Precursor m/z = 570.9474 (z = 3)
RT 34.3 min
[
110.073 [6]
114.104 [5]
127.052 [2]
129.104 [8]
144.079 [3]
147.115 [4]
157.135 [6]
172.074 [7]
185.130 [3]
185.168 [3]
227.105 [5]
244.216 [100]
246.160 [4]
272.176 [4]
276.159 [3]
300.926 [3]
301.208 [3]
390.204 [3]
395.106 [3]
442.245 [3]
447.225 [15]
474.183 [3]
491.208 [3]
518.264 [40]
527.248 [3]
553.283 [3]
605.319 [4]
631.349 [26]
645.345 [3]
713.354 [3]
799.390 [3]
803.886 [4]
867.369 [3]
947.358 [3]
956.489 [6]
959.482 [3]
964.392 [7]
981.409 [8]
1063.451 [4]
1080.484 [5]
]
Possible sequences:
1. NGNSEHLDNVIAGNEK - 0.99
PTMs: none; Molecular formula: C69H111N23O28; Mass error: +13.7 ppm; Bonds covered: 11 of 15; Source protein: Glycine--tRNA ligase beta subunit (glyS, A0ABM9UZX7); Residues: 304-319; Species: Leuconostoc gasicomitatum; Observed mass: 1709.820 Da; Order not shown by the fragments: N1-G2, S4-E5, H6-D8
Peak identities: 147.115: y1, 276.159: y2, 390.204: y3, 447.225: y4, 518.264: y5, 631.349: y6, 605.319: y11 2+, 713.354: y13 2+, 172.074: b2, 867.369: b8, 981.409: b9, 491.208: b9 2+, 1080.484: b10, 129.104: y1-H2O, 964.392: b9-NH3, 1063.451: b10-NH3, 144.079: a2, 157.135: int. IA-CO, 185.130: int. IA, 110.073: immonium H

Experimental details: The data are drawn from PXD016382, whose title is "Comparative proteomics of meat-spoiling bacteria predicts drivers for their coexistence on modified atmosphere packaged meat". The sample: material: bacterial cells; medium: meat simulation medium; time: exponential growth phase. The proteins had been digested by trypsin. Instrument: Q Exactive HF-X (fragmentation by HCD).